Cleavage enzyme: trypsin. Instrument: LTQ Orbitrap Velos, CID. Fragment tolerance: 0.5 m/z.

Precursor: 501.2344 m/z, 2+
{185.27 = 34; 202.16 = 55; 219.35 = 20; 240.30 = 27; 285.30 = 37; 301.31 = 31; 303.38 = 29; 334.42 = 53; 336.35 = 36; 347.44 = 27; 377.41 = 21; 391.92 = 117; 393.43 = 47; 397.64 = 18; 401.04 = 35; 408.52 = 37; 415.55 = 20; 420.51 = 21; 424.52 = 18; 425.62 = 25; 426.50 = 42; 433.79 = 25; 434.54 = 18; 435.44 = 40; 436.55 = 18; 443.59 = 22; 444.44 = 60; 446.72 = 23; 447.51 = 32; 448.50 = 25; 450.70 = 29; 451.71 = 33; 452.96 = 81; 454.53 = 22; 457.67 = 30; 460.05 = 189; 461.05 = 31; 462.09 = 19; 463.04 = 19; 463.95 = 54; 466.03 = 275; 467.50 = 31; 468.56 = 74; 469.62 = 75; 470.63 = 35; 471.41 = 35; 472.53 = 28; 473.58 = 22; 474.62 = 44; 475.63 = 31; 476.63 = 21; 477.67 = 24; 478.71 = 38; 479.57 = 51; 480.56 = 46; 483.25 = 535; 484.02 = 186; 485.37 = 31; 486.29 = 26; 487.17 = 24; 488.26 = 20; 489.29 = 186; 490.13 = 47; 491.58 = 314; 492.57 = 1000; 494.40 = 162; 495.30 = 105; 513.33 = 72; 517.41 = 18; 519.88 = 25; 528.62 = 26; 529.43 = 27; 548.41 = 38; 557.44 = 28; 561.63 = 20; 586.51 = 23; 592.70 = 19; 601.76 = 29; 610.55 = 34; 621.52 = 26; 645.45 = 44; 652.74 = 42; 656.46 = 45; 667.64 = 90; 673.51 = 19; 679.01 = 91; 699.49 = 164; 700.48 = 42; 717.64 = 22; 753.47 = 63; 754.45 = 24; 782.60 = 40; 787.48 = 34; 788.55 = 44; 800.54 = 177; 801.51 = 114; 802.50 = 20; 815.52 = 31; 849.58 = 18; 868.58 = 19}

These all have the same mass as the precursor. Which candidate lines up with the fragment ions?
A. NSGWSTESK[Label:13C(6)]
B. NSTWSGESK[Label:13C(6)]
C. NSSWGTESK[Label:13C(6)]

Option B, NSTWSGESK[Label:13C(6)]. Totals of matched b and y ions: 8 for A, 11 for B and 8 for C.

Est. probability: 99%
Annotation: b2 = 202.16; y2 = 240.30; y7-18^2 = 391.92; b4 = 489.29; b4 isotope = 490.13; precursor-18^2 = 492.57; y5 = 513.33; y6 = 699.49; y6 isotope = 700.48; y7 = 800.54; y7 isotope = 801.51